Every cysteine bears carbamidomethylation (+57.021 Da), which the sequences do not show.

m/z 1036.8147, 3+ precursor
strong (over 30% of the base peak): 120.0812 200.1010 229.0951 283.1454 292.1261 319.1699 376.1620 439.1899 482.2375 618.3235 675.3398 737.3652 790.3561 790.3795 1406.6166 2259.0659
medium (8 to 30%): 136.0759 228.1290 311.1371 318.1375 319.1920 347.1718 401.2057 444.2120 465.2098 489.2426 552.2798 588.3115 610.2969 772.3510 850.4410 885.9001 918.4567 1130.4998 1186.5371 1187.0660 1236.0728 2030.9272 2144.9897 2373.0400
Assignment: GAAFYQVINNFINSYGQDTSKN[Deamidated]GGGNATAK (90%)
Elemental formula: C135H202N38O47; Calculated mass: 3107.4585 Da; Mass error: -11.6 ppm; Order not shown by the fragments: G1-A3, Y5-Q6, F11-I12, N13-S20, G24-A27, T28-K30
Peak labels:
120.0812: immonium F
136.0759: immonium Y
200.1010: b3
283.1454: int(FY-28)
292.1261: int(YQ)
311.1371: int(FY)
319.1920: y3
347.1718: b4
376.1620: int(NNF)
489.2426: int(INNF)
618.3235: y7
675.3398: y8
737.3652: b7
772.3510: y9-18
790.3795: y9
850.4410: b8
885.9001: y18(2+)
918.4567: y10
1186.5371: y23(2+)
1236.0728: y24(2+)
2030.9272: y20
2144.9897: y21
2259.0659: y22

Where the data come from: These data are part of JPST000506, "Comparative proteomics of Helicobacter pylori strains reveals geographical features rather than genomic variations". Sample details: organism: Helicobacter pylori. Digestion was done with trypsin.